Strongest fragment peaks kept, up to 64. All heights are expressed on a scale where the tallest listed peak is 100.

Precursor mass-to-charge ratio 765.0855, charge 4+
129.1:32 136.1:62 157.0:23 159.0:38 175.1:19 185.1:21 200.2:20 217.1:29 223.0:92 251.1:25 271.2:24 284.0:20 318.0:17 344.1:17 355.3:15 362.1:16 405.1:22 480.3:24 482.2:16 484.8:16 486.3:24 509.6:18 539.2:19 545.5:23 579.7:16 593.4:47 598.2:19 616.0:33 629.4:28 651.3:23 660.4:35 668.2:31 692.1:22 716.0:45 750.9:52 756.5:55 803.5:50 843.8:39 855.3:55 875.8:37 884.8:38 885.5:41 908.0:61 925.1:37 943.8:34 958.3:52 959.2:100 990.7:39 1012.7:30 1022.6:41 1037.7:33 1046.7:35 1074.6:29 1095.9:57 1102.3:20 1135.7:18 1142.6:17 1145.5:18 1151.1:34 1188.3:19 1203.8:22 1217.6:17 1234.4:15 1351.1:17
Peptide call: SYEDPYCDDRVHFPASTDYSTQYGLK
Confidence: 90%
Elemental formula: C135H189N33O47S | Calculated monoisotopic mass: 3056.3134 Da | Precursor error: -0.2 ppm | Share of listed intensity explained: 19% | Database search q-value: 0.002 | From protein: Plakophilin-4 (Pkp4, Q68FH0) | Organism: Mus musculus | Neutral mass: 3056.313 Da | Order not shown by the fragments: S1-Y2, E3-D4, P5-F13, P14-T17, D18-S20, T21-Q22, Y23-K26
Fragment ions:
y1-H2O 129.1
imm(Y) 136.1
a2 223.0
b2 251.1
y6++ 355.3
b3-H2O 362.1
y4 480.3
y13++ 716.0
y22+++ 855.3
y9 1074.6

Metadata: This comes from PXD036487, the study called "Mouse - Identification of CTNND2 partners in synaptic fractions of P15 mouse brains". The sample was obtained from Mus musculus. Experimental condition: strain: Swiss; material: brain synaptic membrane fraction; time: postnatal day 15. Digestion: trypsin. The mass spectrometer used was Orbitrap Fusion, with HCD as the fragmentation method. The fragment scans are low resolution (about ±0.5 m/z).